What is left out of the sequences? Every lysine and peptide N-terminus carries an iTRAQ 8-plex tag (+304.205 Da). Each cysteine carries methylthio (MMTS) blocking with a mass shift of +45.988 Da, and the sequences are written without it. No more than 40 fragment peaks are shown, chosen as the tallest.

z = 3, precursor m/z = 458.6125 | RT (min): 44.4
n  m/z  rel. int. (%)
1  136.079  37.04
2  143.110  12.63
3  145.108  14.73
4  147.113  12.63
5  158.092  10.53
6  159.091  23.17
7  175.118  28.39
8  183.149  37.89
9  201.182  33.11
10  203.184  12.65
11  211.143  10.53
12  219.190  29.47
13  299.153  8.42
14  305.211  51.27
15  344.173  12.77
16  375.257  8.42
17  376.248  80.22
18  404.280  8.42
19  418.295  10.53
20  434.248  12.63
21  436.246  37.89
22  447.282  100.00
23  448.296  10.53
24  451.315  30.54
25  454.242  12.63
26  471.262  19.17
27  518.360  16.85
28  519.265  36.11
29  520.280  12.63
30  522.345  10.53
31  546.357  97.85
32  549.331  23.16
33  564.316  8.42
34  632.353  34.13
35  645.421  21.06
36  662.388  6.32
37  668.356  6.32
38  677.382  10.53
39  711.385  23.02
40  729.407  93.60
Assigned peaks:
y1 +R	175.118
y4 +GTW	519.265
y5 +L	632.353
y6 +P	729.407
b1 +A	376.248
b2 +A	447.282
b3 +V	546.357
b4 +V	645.421
y1-NH3	158.092
y2-NH3	344.173
y6-H2O	711.385
a3	518.360
int PL-CO	183.149
int PL	211.143
imm W	159.091
tag ion	305.211
What it could be:
1. AAVVPLGTWR (prob. 0.99)
Calculated mass: 1372.8134 Da; Share of listed intensity explained: 64%; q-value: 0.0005; Source protein: 3-beta-hydroxysteroid-Delta(8),Delta(7)-isomerase (EBP, Q15125); Position in protein: 53-62; Species: Homo sapiens; Neutral mass: 1372.816 Da

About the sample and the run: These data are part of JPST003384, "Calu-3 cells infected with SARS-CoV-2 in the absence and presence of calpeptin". The sample was taken from Homo sapiens. The sample was digested using trypsin. The measurements were made on TripleTOF 5600.